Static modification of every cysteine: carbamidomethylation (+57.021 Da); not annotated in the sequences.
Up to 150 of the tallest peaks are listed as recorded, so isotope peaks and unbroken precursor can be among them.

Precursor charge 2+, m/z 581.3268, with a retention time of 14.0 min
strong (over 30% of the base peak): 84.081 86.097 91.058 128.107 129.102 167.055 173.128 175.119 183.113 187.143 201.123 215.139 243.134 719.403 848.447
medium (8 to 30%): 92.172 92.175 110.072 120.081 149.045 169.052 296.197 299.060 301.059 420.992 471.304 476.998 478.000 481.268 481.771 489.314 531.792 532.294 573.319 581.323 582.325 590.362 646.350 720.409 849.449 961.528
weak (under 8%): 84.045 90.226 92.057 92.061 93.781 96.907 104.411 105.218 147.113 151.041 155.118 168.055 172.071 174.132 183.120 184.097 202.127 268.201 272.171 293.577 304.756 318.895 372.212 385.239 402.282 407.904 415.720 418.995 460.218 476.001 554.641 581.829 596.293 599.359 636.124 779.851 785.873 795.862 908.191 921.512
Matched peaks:
m/z 175.119: y1
m/z 402.282: y3
m/z 489.314: y4
m/z 590.362: y5
m/z 719.403: y6
m/z 848.447: y7
m/z 961.528: y8
m/z 481.268: y8++
m/z 531.792: y9++
m/z 201.123: b2
m/z 471.304: y4-H2O
m/z 415.720: y7-H2O++
m/z 183.113: b2-H2O
m/z 296.197: b3-H2O
m/z 173.128: a2
m/z 581.323: precursor++
m/z 187.143: int(TL-CO)
m/z 215.139: int(TL)
m/z 243.134: int(LE)
m/z 84.045: imm(E-H2O)
m/z 84.081: imm(K-NH3)
m/z 86.097: imm(L/I)
m/z 174.132: a2 13C
m/z 202.127: b2 13C
m/z 481.771: y8++ 13C
m/z 532.294: y9++ 13C
m/z 581.829: precursor++ 13C
m/z 720.409: y6 13C
m/z 849.449: y7 13C
Interpretation: VTLEETSVKR
Estimated confidence: almost certain
Modifications: none; Molecular formula: C49H88N14O18; Explained intensity: 56%; Cleavages seen: 8 of 9; Taxon: Aliivibrio salmonicida; Neutral mass: 1160.639 Da

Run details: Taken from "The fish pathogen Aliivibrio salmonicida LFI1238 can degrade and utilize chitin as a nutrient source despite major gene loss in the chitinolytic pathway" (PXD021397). The sample was sourced from Aliivibrio salmonicida LFI1238. Cultures in minimal medium with 1% beta-chitin harvested at mid-exponential phase; supernatant, pellet and chitin-bound fractions; BugBuster lysis, TCA precipitation, short SDS-gel cleanup, in-gel trypsin digestion, C18 ZipTip; label-free LC-MS/MS on Q Exactive. Experimental condition: strain: LFI1238; medium: minimal medium with 1% beta-chitin as sole carbon source; time: mid-exponential phase. Proteins were proteolysed with trypsin. Acquired on Q Exactive with HCD.